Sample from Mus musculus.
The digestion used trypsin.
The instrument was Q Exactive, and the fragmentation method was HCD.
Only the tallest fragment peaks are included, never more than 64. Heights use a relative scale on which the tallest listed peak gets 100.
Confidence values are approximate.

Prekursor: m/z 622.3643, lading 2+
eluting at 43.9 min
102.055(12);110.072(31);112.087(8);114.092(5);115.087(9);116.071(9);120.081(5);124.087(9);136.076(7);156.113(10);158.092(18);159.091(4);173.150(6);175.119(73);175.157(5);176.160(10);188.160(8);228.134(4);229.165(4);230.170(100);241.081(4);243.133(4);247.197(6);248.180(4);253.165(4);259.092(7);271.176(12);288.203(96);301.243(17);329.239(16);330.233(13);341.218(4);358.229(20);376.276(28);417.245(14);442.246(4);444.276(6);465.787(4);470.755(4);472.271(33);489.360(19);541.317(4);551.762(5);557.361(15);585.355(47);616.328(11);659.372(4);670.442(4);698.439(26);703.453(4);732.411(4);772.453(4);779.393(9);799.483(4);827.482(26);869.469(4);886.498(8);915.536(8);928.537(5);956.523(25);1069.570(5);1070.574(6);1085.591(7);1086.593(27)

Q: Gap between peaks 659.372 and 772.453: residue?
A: Observed 113.081, residue mass 113.084, matched to leucine or isoleucine (L/I).

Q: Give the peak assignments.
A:
y1 175.119
y2 288.203
y3 417.245
y5 659.372
y6 772.453
y7 886.498
b1 358.229
b2 472.271
b3 585.355
b4 698.439
b5 827.482
b6 956.523
y1-NH3 158.092
y2-NH3 271.176
y7-NH3 869.469
a1 330.233
a2 444.276
a3 557.361
a4 670.442
a5 799.483
int NL 228.134
int EE-H2O 241.081
int IE 243.133
int EE 259.092
int NLI 341.218
immonium E 102.055
immonium R-NH3 112.087
intact tag 230.170

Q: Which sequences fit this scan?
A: (+229.16)-QNLIEELR
Estimated confidence: 99%
Close rivals: n/a

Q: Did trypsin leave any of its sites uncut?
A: Missed sites: 0.

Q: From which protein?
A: mRNA turnover protein 4 homolog (Mrto4, Q9D0I8), residues 24 to 31.